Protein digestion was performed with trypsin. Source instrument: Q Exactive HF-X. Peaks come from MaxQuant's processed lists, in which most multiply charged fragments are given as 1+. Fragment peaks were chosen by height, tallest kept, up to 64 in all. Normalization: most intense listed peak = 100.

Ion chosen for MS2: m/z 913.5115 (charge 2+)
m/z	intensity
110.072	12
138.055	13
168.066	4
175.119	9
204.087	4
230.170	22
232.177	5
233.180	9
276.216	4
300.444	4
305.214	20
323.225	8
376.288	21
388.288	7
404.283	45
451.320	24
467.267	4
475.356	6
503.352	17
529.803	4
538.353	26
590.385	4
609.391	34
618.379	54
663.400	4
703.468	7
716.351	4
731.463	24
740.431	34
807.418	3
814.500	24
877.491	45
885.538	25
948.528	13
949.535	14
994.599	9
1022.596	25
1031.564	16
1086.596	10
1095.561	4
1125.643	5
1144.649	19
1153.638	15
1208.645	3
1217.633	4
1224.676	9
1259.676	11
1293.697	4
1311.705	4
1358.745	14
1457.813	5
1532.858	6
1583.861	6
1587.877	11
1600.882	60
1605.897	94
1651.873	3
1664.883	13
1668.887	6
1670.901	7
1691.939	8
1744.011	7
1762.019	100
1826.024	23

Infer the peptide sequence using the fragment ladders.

Precursor record: m/z 913.5115 | charge 2+ | neutral mass 1825.008 Da.

The y ions, taken from the C-terminus, build up from water plus a proton (19.018):
y1 451.320: +432.302 = K(+304.21)
y2 538.353: +87.033 = S
y3 609.391: +71.038 = A
y4 740.431: +131.040 = M
y5 877.491: +137.060 = H
y6 948.528: +71.037 = A
y7 1095.561: +147.033 = M(+15.99)
y8 1208.645: +113.084 = L/I
Going from the last y ion to the whole peptide (MH+): 617.37 = an unassigned stretch

Here is the b series, read from the N-terminus and starting from a proton (1.007):
b1 404.283: +403.276 = V with the terminal +304.21
b2 503.352: +99.069 = V
b3 618.379: +115.027 = D
b4 731.463: +113.084 = L/I
b6 949.535: +218.072 = tentatively A + M(+15.99), or M + S, order unknown
b7 1086.596: +137.061 = H
b8 1217.633: +131.037 = M
What remains between the final b ion and the whole peptide (MH+, less water)? 590.37 = an unassigned stretch

The matched peptide reads [TMTpro]-VVDLM[Oxidation]AHMASK[TMTpro] and has a calculated mass of 1825.009 Da. The ladders do not distinguish L from I.

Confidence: 0.99
Fragment matches:
ion	m/z
immonium H	110.07
whole tag	305.21
a1	376.29
b1	404.28
y1	451.32
a2	475.36
b2	503.35
y2	538.35
a3	590.39
y3	609.39
b3	618.38
a4	703.47
b4	731.46
y4	740.43
b5-CH4SO	814.50
y5	877.49
b6-CH4SO	885.54
y6	948.53
b6	949.54
b7-CH4SO	1022.60
y7-CH4SO	1031.56
b7	1086.60
y7	1095.56
y8-CH4SO	1144.65
b8-CH4SO	1153.64
y8	1208.65
b8	1217.63
b9-CH4SO	1224.68
y9-CH4SO	1259.68
b10-CH4SO	1311.71
y10-CH4SO	1358.75
p	1826.02